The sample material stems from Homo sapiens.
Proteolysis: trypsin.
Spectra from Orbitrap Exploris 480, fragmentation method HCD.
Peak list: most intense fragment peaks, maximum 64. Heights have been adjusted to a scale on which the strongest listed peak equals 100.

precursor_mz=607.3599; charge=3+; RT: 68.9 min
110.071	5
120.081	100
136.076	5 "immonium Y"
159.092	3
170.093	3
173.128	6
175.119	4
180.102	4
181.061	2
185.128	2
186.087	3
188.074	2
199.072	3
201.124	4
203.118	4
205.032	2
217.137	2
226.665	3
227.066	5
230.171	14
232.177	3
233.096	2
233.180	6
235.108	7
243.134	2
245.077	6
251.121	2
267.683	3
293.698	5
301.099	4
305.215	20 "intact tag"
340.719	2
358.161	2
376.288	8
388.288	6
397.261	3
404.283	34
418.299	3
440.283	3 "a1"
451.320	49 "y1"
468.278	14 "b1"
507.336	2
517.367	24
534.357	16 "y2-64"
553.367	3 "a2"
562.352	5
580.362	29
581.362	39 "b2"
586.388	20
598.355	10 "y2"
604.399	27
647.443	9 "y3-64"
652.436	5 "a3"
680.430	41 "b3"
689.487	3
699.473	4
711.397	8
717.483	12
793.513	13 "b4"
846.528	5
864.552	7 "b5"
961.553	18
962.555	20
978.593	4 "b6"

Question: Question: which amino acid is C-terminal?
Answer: Lysine, written K.

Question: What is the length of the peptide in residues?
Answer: 10 residues long.

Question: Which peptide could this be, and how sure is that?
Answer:
1. [TMTpro]-YLVLANMLM[Oxidation]K[TMTpro]	95%

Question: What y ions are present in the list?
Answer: y1 and y2.